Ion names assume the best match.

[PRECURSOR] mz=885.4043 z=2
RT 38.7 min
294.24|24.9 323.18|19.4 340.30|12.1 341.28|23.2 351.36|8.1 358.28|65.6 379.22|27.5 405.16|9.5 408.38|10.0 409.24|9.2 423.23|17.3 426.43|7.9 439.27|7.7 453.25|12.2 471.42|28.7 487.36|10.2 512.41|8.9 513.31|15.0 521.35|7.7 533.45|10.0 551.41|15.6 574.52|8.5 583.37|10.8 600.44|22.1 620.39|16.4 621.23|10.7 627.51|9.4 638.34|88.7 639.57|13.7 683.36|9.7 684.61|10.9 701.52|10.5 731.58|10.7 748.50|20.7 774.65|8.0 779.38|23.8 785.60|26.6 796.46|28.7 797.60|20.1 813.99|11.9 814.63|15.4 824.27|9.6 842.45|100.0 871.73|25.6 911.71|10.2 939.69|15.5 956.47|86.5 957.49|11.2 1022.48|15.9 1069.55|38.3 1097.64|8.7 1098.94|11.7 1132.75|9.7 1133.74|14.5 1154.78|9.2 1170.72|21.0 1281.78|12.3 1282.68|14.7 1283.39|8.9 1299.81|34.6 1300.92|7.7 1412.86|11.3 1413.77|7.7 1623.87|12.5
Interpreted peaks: 294.24 y2, 423.23 y3, 551.41 y4, 638.34 y5, 785.60 y6, 842.45 y7, 956.47 y8, 1069.55 y9, 1170.72 y10, 1299.81 y11, 1412.86 y12, 358.28 b3, 471.42 b4, 600.44 b5, 701.52 b6, 814.63 b7, 1132.75 b10, 1623.87 b14, 533.45 y4-H2O, 620.39 y5-H2O, 1281.78 y11-H2O, 1282.68 y11-NH3, 340.30 b3-H2O, 341.28 b3-NH3, 453.25 b4-H2O, 583.37 b5-NH3, 683.36 b6-H2O, 684.61 b6-NH3, 796.46 b7-H2O, 957.49 y8+i, 1300.92 y11+i, 1413.77 y12+i
Candidate peptides: {"DNQIETLNGFSQEM[+15.9949]K": "high"}
Elemental formula: C73H116N20O29S
Theoretical neutral mass: 1768.7938 Da
Source protein: Leucine-rich repeat-containing protein 23 (Lrrc23, O35125)
Species: Mus musculus
Precursor neutral mass: 1768.794 Da
Residues the ladder does not order: D1-Q3

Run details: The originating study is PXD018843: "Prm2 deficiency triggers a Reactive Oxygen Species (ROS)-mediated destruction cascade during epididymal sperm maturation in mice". In terms of species, the sample is from Mus musculus. Proteins were cut into peptides with trypsin. Instrument: LTQ Orbitrap Elite (fragmentation by CID). The fragment scans are low resolution (about ±0.5 m/z).